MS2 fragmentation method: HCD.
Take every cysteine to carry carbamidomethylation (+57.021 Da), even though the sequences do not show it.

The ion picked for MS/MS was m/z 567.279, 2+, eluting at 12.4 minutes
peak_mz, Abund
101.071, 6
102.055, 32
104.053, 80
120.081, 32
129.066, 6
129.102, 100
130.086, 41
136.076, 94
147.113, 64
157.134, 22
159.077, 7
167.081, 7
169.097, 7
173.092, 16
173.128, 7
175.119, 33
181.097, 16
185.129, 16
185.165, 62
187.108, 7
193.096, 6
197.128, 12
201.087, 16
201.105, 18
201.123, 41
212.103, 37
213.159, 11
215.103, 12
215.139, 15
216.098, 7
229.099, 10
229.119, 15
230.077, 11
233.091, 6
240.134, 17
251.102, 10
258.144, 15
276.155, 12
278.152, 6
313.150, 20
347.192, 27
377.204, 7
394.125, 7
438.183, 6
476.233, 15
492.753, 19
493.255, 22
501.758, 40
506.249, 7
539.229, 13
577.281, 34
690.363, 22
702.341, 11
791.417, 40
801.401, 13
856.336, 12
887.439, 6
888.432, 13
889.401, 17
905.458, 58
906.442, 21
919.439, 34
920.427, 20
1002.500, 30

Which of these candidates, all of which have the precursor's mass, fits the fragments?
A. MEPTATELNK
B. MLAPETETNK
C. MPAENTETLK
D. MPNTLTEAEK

Option D, MPNTLTEAEK. Tally of matched b and y ions: 3 for A, 3 for B, 5 for C and 11 for D.

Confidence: high, 99%
Fragment assignments:
102.055: immonium E
104.053: immonium M
129.102: y1-H2O
130.086: y1-NH3
147.113: y1
201.105: a2
229.099: b2
258.144: y2-H2O
276.155: y2
313.150: PNT internal
347.192: y3
476.233: y4
492.753: y9-H2O++
493.255: y9-H2O++ iso1
501.758: y9++
577.281: y5
690.363: y6
791.417: y7
887.439: y8-H2O
888.432: y8-NH3
905.458: y8
1002.500: y9